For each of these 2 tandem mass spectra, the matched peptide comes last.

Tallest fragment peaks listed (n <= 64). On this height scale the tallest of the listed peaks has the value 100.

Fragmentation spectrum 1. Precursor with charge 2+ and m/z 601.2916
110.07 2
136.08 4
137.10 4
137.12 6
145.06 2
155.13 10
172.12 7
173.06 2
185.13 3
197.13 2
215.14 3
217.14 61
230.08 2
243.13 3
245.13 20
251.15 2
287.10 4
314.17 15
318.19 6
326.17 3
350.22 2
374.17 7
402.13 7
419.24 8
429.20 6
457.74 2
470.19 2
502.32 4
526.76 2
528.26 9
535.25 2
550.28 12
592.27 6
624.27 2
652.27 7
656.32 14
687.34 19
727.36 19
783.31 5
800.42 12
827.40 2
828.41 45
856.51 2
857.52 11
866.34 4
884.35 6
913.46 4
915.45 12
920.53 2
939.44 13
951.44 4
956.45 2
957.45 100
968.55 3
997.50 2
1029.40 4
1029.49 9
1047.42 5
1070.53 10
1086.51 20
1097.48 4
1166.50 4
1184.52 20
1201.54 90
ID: MIETAQVDER(+10) - 0.99
Peak assignments: 957.45: y8, 217.14: a2, 828.41: y7, 245.13: b2, 727.36: y6, 314.17: y2, 656.32: y5, 939.44: y8-H2O, 1070.53: y9, 528.26: y4, 374.17: b3, 429.20: y3, 243.13: int IE, 185.13: y1, 215.14: int IE-CO, 526.76: y9-H2O(2+)

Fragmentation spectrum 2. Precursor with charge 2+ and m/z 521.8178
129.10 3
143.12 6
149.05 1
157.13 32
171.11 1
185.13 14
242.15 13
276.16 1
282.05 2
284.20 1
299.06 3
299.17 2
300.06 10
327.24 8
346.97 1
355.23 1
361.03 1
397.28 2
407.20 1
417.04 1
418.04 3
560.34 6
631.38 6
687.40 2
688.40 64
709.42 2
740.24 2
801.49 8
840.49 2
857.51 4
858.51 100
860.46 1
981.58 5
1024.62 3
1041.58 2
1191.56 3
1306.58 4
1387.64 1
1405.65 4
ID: AIGIGAYLVR(+10) - 0.99
Peak assignments: 858.51: b9, 688.40: y6, 157.13: a2, 185.13: b2, 242.15: b3, 801.49: y7, 327.24: a4, 631.38: y5, 560.34: y4, 143.12: int IG-CO, 840.49: b9-H2O, 299.17: int GIGA, 397.28: y3, 355.23: b4, 171.11: int IG, 284.20: y2

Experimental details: Species: Homo sapiens. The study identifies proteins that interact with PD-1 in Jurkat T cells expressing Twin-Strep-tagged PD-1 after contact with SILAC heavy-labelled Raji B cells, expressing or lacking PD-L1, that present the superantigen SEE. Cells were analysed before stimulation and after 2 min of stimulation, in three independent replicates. Recorded for this sample: strain: Jurkat T cells with heavy-labelled Raji B cells; material: PD-1-OST affinity-purified complexes from cell lysate; extract: Strep-Tactin affinity purification. Enzyme: trypsin. Measured on Orbitrap Fusion Lumos. Where isotope peaks gave a fragment's charge, it was converted to its singly charged m/z.